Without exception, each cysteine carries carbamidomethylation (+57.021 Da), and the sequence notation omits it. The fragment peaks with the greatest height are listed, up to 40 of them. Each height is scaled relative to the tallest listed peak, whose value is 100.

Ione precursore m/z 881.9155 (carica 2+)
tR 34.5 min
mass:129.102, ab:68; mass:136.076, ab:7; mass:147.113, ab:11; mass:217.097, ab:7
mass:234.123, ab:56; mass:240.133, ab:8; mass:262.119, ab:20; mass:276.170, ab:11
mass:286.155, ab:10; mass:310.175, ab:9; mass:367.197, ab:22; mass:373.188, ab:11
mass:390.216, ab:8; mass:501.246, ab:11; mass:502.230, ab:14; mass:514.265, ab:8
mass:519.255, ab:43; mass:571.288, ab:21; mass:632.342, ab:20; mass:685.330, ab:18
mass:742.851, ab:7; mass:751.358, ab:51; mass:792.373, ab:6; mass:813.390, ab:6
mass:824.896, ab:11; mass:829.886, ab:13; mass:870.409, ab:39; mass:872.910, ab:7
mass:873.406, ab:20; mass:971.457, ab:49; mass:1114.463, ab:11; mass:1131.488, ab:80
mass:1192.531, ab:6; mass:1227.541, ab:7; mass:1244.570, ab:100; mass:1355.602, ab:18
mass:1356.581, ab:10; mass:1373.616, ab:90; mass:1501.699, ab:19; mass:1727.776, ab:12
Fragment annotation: y1 = 147.113 | y2 = 310.175 | y3 = 367.197 | y4 = 514.265 | y5 = 571.288 | y6 = 685.330 | y7 = 813.390 | y8 = 870.409 | y9 = 971.457 | y10 = 1131.488 | y11 = 1244.570 | y12 = 1373.616 | y13 = 1501.699 | y13^2 = 751.358 | y14^2 = 824.896 | b2 = 262.119 | b3 = 390.216 | b4 = 519.255 | b5 = 632.342 | b6 = 792.373 | b10 = 1192.531 | y1-18 = 129.102 | y10-17 = 1114.463 | y11-17 = 1227.541 | y12-18 = 1355.602 | y12-17 = 1356.581 | y13-17^2 = 742.851 | b3-17 = 373.188 | b4-18 = 501.246 | b4-17 = 502.230 | a2 = 234.123 | precursor-18^2 = 872.910 | precursor-17^2 = 873.406 | int. FK = 276.170 | immonium Y = 136.076
Possible peptides:
- NFKELCTGQNGFGYK: firm
Molecular formula: C78H115N21O24S
Precursor error: +1.1 ppm
Intensity explained: 95%
Backbone bonds with an ion: 14 of 14
Organism: Sordaria macrospora
Stretches of unproven order: none

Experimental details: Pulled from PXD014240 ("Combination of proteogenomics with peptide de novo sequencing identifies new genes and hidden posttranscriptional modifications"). The sample was obtained from Sordaria macrospora. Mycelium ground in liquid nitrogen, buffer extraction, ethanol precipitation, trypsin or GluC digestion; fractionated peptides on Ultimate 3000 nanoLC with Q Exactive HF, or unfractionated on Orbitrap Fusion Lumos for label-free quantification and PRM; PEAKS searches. Conditions of this sample: strain: R19027 (wild type); genotype: wild type; genome: PRJNA391581; material: mycelium; time: 7 days; medium: BMM liquid medium; method: trypsin digestion, pH 8. Enzyme used for proteolysis: trypsin.